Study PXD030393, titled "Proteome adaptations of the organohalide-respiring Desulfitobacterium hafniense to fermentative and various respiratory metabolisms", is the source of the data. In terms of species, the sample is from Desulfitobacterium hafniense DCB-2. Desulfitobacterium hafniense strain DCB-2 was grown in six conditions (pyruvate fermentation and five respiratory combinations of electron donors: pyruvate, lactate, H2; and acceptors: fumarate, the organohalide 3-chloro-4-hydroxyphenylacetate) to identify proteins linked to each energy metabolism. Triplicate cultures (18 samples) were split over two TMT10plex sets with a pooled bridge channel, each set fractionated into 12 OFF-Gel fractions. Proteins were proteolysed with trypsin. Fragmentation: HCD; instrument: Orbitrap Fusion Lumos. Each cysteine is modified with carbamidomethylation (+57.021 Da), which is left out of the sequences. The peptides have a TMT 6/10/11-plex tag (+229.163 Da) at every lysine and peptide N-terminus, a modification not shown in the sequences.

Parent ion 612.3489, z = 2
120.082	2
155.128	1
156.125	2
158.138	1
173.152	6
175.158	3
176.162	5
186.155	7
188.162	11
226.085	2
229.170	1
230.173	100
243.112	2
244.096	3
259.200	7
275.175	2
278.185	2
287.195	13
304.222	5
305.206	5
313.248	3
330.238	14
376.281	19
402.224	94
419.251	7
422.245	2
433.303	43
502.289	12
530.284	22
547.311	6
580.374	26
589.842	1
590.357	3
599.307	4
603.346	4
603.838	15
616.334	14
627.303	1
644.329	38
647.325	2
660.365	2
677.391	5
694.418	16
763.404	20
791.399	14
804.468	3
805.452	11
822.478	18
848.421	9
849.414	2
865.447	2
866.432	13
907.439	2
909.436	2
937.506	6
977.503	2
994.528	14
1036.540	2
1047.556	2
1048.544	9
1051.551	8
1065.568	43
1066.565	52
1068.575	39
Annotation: cleaved tag 230.17, b2 402.22, y2 433.30, b4 644.33, y3 580.37, b3 530.28, a5 763.40, y1 376.28, y5 822.48, y4 694.42, prec-17^2 603.84, b5 791.40, a4 616.33, b1 287.20, a3 502.29, y5-17 805.45, b6 848.42, a1 259.20, y6 937.51, y4-17 677.39, prec-18^2 603.35, internal DQ 244.10, immonium F 120.08, internal QN 243.11, b4-17 627.30
Interpretation: GDQNFGK (prob. 99%)
Mods: only the fixed ones; Monoisotopic mass: 1222.6712 Da; Precursor mass error: +9.9 ppm; Explained intensity: 64%; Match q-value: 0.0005; Precursor neutral mass: 1222.683 Da; Residues whose order the peaks leave open: none